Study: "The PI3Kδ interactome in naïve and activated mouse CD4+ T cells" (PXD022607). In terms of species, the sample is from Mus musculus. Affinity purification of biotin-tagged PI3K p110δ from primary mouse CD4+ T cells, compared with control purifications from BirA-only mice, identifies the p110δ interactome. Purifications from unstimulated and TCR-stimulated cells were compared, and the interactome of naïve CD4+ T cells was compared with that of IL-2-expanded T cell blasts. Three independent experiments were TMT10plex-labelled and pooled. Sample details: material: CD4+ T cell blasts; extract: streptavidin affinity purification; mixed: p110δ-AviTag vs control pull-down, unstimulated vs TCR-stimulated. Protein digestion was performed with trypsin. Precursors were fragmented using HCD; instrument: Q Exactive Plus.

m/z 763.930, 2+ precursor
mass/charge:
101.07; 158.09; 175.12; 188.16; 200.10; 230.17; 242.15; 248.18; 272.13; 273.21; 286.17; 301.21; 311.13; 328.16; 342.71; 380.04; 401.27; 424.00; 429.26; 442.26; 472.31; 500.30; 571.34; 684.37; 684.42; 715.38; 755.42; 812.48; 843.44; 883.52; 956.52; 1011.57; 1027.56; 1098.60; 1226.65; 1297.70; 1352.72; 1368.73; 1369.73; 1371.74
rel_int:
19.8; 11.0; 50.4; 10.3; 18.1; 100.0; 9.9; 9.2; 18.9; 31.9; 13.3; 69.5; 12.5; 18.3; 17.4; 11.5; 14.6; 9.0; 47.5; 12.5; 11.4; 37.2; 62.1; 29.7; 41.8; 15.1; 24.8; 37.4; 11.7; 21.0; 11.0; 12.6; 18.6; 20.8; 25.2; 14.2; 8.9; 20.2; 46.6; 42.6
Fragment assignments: 175.12 (y1 +R) | 715.38 (y6) | 843.44 (y7 +Q) | 956.52 (y8 +L) | 1027.56 (y9 +A) | 1098.60 (y10 +A) | 1226.65 (y11 +Q) | 301.21 (b1 +[+229.1629]-A) | 429.26 (b2 +Q) | 500.30 (b3 +A) | 571.34 (b4 +A) | 684.42 (b5 +L) | 812.48 (b6 +Q) | 883.52 (b7 +A) | 1011.57 (b8 +Q) | 158.09 (y1-17) | 272.13 (y2-17) | 273.21 (a1) | 401.27 (a2) | 472.31 (a3) | 755.42 (precursor-17^2) | 200.10 (internal QA) | 242.15 (internal LQ) | 328.16 (internal QAQ) | 101.07 (imm(Q)) | 230.17 (whole tag)
Suggested sequence: [+229.1629]-AQAALQAQQVNR - 0.99
Modified residues: a TMT 6/10/11-plex tag on the N-terminus; Chemical formula: C61[13C]4H112N21[15N]O20; Intensity explained: 75%; Bond coverage: 9 of 11; From protein: Transcription initiation factor TFIID subunit 6 (Taf6, Q62311); Position in protein: 468-479; Taxon: Mus musculus; Observed mass: 1525.845 Da; Stretches of unproven order: Q9-N11